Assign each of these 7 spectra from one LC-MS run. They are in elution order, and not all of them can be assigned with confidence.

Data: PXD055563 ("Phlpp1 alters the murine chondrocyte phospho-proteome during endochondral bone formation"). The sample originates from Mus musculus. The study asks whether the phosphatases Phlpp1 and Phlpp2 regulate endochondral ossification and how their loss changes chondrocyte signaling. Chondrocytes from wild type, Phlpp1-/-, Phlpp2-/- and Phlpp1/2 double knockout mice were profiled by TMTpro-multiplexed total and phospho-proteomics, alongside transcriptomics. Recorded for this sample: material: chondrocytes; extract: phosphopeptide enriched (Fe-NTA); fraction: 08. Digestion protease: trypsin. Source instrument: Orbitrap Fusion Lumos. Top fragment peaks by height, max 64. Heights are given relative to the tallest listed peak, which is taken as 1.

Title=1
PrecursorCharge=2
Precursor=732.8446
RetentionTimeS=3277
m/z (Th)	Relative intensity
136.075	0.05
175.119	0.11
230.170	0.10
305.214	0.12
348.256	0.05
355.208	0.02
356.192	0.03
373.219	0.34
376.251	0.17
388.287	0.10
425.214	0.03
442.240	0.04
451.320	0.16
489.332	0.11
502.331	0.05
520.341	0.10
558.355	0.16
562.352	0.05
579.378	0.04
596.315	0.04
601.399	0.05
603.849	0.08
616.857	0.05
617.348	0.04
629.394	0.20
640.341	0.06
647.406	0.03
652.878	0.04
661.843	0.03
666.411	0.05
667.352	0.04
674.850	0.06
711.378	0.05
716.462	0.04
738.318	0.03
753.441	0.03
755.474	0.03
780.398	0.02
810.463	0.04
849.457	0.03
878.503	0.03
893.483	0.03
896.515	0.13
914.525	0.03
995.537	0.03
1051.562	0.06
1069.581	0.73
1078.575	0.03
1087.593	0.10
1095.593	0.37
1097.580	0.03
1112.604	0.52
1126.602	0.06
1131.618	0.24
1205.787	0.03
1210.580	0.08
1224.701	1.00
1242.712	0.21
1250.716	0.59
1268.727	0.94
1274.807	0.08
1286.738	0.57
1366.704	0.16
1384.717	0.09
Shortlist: {"[+304.2071]-AIS[+79.9663]APTS[+79.9663]PTR": 0.90, "[+304.2071]-AIS[+79.9663]APTSPT[+79.9663]R": 0.05}
These differ only in where the modification sits.
Modified residues: a TMTpro tag on the N-terminus, phosphorylation on S3 and phosphorylation on S7; Explained intensity: 16%
Ions assigned for the first candidate: y1 at 175.12 | whole tag at 305.21 | a1 at 348.26 | y3-H2O at 355.21 | y3-NH3 at 356.19 | y3 at 373.22 | b1 at 376.25 | y4-H3PO4 at 442.24 | b2 at 489.33 | b3-H3PO4 at 558.36 | b4-H3PO4 at 629.39 | y6-H3PO4 at 640.34 | y7-H3PO4 at 711.38 | y6 at 738.32

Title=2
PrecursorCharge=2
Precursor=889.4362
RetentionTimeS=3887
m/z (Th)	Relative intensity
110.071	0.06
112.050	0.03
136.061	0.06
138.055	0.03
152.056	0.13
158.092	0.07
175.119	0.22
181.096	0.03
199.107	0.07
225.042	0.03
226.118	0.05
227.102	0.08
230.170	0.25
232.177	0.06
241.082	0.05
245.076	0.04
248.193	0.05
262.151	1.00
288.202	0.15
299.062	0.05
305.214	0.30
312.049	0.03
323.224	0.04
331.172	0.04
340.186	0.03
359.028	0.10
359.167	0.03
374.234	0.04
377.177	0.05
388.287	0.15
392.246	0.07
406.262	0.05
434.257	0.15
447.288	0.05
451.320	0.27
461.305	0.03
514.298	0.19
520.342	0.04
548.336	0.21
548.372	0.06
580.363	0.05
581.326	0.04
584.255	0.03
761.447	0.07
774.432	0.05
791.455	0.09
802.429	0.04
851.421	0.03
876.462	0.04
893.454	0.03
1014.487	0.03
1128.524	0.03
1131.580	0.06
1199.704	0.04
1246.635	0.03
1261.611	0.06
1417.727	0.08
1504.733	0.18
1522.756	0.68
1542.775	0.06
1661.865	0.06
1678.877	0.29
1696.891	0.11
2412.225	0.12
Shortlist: {"[+304.2071]-EFSGGS[+79.9663]YNTK[+304.2071]": 0.40, "[+304.2071]-EFS[+79.9663]GGSYNTK[+304.2071]": 0.35, "[+304.2071]-EFSGGSYNT[+79.9663]K[+304.2071]": 0.10}
These differ only in where the modification sits.
Ions assigned for the first candidate: whole tag at 305.21 | a1 at 406.26 | b1 at 434.26 | y1 at 451.32 | b2 at 581.33 | b6-H3PO4 at 851.42 | b7-H3PO4 at 1014.49 | b8-H3PO4 at 1128.52 | y9-H3PO4 at 1246.64

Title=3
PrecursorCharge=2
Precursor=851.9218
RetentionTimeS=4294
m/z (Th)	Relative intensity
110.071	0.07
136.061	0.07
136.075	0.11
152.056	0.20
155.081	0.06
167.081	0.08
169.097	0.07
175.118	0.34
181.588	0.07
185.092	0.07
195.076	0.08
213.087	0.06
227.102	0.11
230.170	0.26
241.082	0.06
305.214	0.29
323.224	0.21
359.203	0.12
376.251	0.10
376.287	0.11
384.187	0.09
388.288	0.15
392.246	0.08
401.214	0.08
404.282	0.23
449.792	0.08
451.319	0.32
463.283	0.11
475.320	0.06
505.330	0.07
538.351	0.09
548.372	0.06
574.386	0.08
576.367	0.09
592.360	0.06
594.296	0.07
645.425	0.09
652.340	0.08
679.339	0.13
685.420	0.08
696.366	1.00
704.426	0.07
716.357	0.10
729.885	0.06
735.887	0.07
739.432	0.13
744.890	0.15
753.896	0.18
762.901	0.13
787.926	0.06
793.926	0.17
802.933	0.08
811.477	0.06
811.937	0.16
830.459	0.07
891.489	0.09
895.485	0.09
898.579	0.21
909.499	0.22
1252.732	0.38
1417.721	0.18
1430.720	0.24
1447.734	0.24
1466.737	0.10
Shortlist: {"[+304.2071]-VTSFST[+79.9663]PPTPER": 0.80, "[+304.2071]-VTSFS[+79.9663]TPPTPER": 0.15}
These differ only in where the modification sits.
Ions assigned for the first candidate: y1 at 175.12 | whole tag at 305.21 | a1 at 376.29 | y3-NH3 at 384.19 | y3 at 401.21 | b1 at 404.28 | b2 at 505.33 | b3 at 592.36 | y6-NH3 at 679.34 | y6 at 696.37 | b4 at 739.43 | prec-H3PO4++ at 802.93 | b6-H3PO4 at 909.50

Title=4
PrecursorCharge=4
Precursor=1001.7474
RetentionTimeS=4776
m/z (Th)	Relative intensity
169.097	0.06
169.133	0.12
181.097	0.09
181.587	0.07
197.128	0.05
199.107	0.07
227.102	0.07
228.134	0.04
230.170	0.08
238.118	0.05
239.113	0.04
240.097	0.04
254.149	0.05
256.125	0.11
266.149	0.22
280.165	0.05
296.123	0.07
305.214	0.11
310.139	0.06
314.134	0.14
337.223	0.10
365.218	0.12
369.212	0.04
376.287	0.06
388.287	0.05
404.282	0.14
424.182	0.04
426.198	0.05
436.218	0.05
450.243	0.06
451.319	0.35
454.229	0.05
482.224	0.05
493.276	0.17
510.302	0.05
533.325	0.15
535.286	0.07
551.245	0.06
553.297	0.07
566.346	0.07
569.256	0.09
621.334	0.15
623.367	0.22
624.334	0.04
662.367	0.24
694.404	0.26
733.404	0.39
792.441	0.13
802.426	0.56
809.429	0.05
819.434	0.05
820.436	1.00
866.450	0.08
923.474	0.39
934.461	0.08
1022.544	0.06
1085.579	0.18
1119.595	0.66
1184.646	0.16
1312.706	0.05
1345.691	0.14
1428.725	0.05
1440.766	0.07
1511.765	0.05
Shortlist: {"[+304.2071]-VEEASPPAVQQPTDPASPTVATT[+79.9663]PEPVGGDAGDK[+304.2071]": 0.50, "[+304.2071]-VEEASPPAVQQPTDPAS[+79.9663]PTVATTPEPVGGDAGDK[+304.2071]": 0.35}
These differ only in where the modification sits.
Ions assigned for the first candidate: internal PA at 169.10 | internal PV-CO at 169.13 | internal PT-H2O at 181.10 | internal PV at 197.13 | internal PT at 199.11 | internal PE at 227.10 | internal VQ at 228.13 | internal PVG at 254.15 | internal PPA at 266.15 | internal PTD-H2O at 296.12 | whole tag at 305.21 | internal PTD at 314.13 | internal PPAV at 365.22 | internal PTVA at 369.21 | a1 at 376.29 | b1 at 404.28 | internal PVGGD at 426.20 | y1 at 451.32 | internal PASPT at 454.23 | internal PTDPA at 482.22 | internal PPAVQ at 493.28 | b2 at 533.33 | internal PASPTV at 553.30 | y2 at 566.35 | internal PTDPAS at 569.26 | internal PPAVQQ at 621.33 | y3 at 623.37 | b3 at 662.37 | y4 at 694.40 | b4 at 733.40 | a5 at 792.44 | b5-H2O at 802.43 | y5 at 809.43 | b5 at 820.44 | y6 at 866.45 | y7 at 923.47 | y8 at 1022.54 | b8 at 1085.58 | y9 at 1119.60 | b9 at 1184.65 | b10 at 1312.71 | y11 at 1345.69 | y12-H3PO4 at 1428.73 | b11 at 1440.77

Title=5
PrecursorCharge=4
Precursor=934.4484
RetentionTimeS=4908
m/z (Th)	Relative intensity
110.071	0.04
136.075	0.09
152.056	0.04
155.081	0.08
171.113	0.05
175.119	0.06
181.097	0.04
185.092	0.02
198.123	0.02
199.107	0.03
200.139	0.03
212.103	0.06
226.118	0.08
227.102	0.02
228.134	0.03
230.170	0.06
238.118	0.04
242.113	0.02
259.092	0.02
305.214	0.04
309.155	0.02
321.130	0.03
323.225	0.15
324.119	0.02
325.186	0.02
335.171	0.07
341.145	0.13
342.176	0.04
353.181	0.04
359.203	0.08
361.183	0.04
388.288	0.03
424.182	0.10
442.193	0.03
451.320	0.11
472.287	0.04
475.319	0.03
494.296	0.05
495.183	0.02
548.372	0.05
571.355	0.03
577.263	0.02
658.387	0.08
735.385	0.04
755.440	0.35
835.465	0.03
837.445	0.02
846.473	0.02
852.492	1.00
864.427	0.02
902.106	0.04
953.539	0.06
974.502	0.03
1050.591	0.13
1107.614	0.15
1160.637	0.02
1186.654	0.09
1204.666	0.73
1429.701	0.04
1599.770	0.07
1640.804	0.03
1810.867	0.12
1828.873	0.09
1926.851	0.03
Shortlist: {"[+304.2071]-TSSDS[+79.9663]ALHTSVMNPNPQDTYPGPTPPSVLPSR": 0.15, "[+304.2071]-T[+79.9663]SSDSALHTSVMNPNPQDTYPGPTPPSVLPSR": 0.15, "[+304.2071]-TSSDSALHTS[+79.9663]VMNPNPQDTYPGPTPPSVLPSR": 0.15, "[+304.2071]-TS[+79.9663]SDSALHTSVMNPNPQDTYPGPTPPSVLPSR": 0.15}
These differ only in where the modification sits.
Ions assigned for the first candidate: Imm-H at 110.07 | Imm-Y at 136.08 | internal PG at 155.08 | internal PT-CO at 171.11 | y1 at 175.12 | internal PT-H2O at 181.10 | internal PS at 185.09 | internal PQ-CO at 198.12 | internal PT at 199.11 | internal NP at 212.10 | internal PQ at 226.12 | y4-NH3++ at 228.13 | whole tag at 305.21 | internal PNP at 309.16 | internal PQD at 341.15 | y3-NH3 at 342.18 | internal PGPT at 353.18 | y3 at 359.20 | internal PQDT at 442.19 | y4 at 472.29 | internal PPSVL at 494.30 | y5 at 571.36 | y6 at 658.39 | y7 at 755.44 | y8-NH3 at 835.47 | y8 at 852.49 | y9 at 953.54 | y10 at 1050.59 | y11 at 1107.61 | y12-H2O at 1186.65 | y12 at 1204.67 | b15-H3PO4 at 1828.87 | b15 at 1926.85

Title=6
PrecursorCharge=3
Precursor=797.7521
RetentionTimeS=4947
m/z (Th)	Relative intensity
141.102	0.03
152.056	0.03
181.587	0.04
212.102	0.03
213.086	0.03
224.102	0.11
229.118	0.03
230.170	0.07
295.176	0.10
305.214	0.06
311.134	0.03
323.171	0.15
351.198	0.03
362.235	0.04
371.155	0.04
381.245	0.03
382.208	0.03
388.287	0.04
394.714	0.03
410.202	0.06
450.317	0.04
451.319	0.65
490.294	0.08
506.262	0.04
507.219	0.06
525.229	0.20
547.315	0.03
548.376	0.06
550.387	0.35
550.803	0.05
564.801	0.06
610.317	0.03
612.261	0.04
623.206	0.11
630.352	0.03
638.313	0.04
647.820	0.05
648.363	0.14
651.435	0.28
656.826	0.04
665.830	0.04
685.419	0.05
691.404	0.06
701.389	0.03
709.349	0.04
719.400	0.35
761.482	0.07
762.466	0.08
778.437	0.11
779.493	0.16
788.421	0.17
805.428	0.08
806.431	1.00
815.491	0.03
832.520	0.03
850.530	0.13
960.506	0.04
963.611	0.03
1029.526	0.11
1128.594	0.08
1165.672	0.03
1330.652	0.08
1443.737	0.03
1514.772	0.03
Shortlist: {"[+304.2071]-GQGTASPGS[+79.9663]VSDLAQTVK[+304.2071]": 0.98}
Modified residues: a TMTpro tag on the N-terminus, phosphorylation on S9 and a TMTpro tag on K18; Explained intensity: 71%
Ions assigned: internal DL at 229.12 | whole tag at 305.21 | b1 at 362.24 | y4-H2O++ at 381.25 | y1 at 451.32 | b2 at 490.29 | b3 at 547.32 | y2 at 550.39 | internal PGS[+79.9663]VSD at 623.21 | b4-H2O at 630.35 | b4 at 648.36 | y3 at 651.44 | a5 at 691.40 | b5-H2O at 701.39 | b5 at 719.40 | y4-H2O at 761.48 | y4-NH3 at 762.47 | a6 at 778.44 | y4 at 779.49 | b6-H2O at 788.42 | b6 at 806.43 | y5-H2O at 832.52 | y5 at 850.53 | b8 at 960.51 | y6 at 963.61 | b9-H3PO4 at 1029.53 | b10-H3PO4 at 1128.59 | y8 at 1165.67 | b12-H3PO4 at 1330.65 | b13-H3PO4 at 1443.74 | b14-H3PO4 at 1514.77

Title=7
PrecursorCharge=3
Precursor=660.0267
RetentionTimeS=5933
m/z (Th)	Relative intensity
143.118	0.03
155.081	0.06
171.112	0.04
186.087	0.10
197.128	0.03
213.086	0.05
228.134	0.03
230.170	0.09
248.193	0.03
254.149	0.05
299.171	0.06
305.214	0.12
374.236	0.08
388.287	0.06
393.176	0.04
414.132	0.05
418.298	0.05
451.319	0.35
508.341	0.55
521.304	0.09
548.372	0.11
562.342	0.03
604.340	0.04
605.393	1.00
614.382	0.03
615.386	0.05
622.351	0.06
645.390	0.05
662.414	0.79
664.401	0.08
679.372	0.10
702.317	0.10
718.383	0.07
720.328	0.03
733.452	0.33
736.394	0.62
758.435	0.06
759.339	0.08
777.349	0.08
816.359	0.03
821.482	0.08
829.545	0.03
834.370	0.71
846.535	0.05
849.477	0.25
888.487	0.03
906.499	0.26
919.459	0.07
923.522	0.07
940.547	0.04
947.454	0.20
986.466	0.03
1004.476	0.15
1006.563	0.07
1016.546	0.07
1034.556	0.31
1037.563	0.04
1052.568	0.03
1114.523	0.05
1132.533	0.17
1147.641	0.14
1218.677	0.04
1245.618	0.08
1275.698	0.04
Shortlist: {"[+304.2071]-S[+79.9663]FTGGLGQLAGPGK[+304.2071]": 0.99}
Modified residues: a TMTpro tag on the N-terminus, phosphorylation on S1 and a TMTpro tag on K14; Explained intensity: 83%
Ions assigned: internal GL-CO at 143.12 | internal GP at 155.08 | internal GL at 171.11 | internal GQ at 186.09 | internal GGL at 228.13 | internal LGQ at 299.17 | whole tag at 305.21 | y1 at 451.32 | y2 at 508.34 | b2-H3PO4 at 521.30 | y3 at 605.39 | b3-H3PO4 at 622.35 | y4-NH3 at 645.39 | y4 at 662.41 | b4-H3PO4 at 679.37 | b3-H2O at 702.32 | b3 at 720.33 | y5 at 733.45 | b5-H3PO4 at 736.39 | b4-H2O at 759.34 | b4 at 777.35 | b5-H2O at 816.36 | b5 at 834.37 | y6 at 846.54 | b6-H3PO4 at 849.48 | b7-H3PO4 at 906.50 | a6 at 919.46 | b6 at 947.45 | b7-H2O at 986.47 | b7 at 1004.48 | b8-H3PO4 at 1034.56 | b8-H2O at 1114.52 | b8 at 1132.53 | b9-H3PO4 at 1147.64 | b10-H3PO4 at 1218.68 | b9 at 1245.62 | b11-H3PO4 at 1275.70